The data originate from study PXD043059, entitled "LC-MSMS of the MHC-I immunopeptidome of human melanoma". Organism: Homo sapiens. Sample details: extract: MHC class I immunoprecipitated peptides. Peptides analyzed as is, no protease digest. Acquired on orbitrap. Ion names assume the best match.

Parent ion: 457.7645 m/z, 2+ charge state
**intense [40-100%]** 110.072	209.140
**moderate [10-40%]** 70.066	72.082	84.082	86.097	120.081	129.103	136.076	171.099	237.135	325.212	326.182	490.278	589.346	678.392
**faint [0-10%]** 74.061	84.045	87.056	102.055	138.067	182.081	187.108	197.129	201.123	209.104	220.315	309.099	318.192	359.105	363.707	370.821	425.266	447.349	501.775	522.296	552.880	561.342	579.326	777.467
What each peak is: {"326.182": "y3 +HAV", "579.326": "y6 +GPV", "678.392": "y7 +V", "777.467": "y8 +V", "237.135": "b2 +HV", "490.278": "b5 +VGP", "589.346": "b6 +V", "363.707": "b7(2+) +H", "318.192": "b3-H2O", "209.140": "a2", "197.129": "int. PV", "209.104": "int. HA", "70.066": "imm P", "72.082": "imm V", "110.072": "imm H"}
Candidate: HVVGPVHAV - near certain, 99%
Modified residues: none
Elemental formula: C42H67N13O10
Monoisotopic mass: 913.5134 Da
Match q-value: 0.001
Protein: Inactive histone-lysine N-methyltransferase 2E (KMT2E, Q8IZD2)
Position in protein: 1654-1662
Species: Homo sapiens
Measured neutral mass: 913.514 Da